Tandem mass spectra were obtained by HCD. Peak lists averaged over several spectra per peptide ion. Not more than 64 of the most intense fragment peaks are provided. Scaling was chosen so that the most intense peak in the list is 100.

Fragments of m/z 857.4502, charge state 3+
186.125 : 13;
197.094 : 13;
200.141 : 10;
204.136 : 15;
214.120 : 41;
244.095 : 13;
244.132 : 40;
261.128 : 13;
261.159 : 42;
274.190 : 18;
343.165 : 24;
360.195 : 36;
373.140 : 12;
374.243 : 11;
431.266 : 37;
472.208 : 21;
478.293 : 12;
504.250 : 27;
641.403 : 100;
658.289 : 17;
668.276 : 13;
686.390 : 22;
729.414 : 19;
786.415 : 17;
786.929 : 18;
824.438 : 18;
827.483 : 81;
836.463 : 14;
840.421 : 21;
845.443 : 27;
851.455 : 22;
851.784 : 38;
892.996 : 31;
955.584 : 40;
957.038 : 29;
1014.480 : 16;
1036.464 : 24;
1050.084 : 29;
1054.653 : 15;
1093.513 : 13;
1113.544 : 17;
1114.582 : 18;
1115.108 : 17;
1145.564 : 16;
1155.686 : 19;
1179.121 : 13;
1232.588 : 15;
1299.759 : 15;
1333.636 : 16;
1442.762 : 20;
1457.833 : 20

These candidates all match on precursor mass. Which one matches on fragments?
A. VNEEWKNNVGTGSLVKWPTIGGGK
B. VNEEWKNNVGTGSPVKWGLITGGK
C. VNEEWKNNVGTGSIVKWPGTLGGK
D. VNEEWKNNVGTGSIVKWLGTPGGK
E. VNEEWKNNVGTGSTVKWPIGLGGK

The answer is VNEEWKNNVGTGSTVKWPIGLGGK, option E. Matched b and y ions: 18 for A, 17 for B, 18 for C, 17 for D and 23 for E.

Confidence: almost certain
Fragment assignments:
ion	m/z
a2	186.125
b2-NH3	197.094
y2	204.136
b2	214.120
int. NE	244.095
y3-NH3	244.132
y3	261.159
b3	343.165
int. NEE	373.140
y4	374.243
y5	431.266
b4	472.208
y9(2+)	478.293
y7	641.403
b5	658.289
y15(2+)	729.414
y22(3+)	786.415
y23(3+)	824.438
y8	827.483
precursor-H2O(3+)	851.455
precursor-NH3(3+)	851.784
y18(2+)	892.996
y9	955.584
y19(2+)	957.038
b8	1014.480
y20(2+)	1050.084
y10	1054.653
b9	1113.544
y11	1155.686
y22(2+)	1179.121
y13	1299.759
y15	1457.833